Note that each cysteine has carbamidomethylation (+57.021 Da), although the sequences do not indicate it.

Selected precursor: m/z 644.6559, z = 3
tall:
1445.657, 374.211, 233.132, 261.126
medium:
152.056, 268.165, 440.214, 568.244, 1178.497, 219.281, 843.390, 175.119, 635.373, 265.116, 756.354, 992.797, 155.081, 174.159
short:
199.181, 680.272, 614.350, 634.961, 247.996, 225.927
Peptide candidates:
1. M[Oxidation]ILLPGLGDYSESDLHR (90%)
Precursor mass error: +0.0 ppm | Intensity explained: 77% | Protein: Acyl-CoA dehydrogenase family member 11 (acds-10, O01590) | Position in protein: 470-486 | Protein's organism: Caenorhabditis elegans
Fragment annotation:
- 155.081: int(PG)
- 175.119: y1
- 233.132: a2
- 261.126: b2
- 268.165: int(LPG)
- 374.211: b3
- 440.214: int(PGLGD)
- 756.354: y6
- 843.390: y7
- 1178.497: y10
- 1445.657: y13

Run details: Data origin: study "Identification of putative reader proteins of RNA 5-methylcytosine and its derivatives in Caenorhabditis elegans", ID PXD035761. The sample was obtained from Caenorhabditis elegans. Sample conditions: material: whole worm lysate, RNA bait pulldown; time: gravid adult; medium: NGM plates with E. coli HB101. Digest: trypsin. Instrument for these spectra: Q Exactive. Where isotope peaks gave a fragment's charge, it was converted to its singly charged m/z.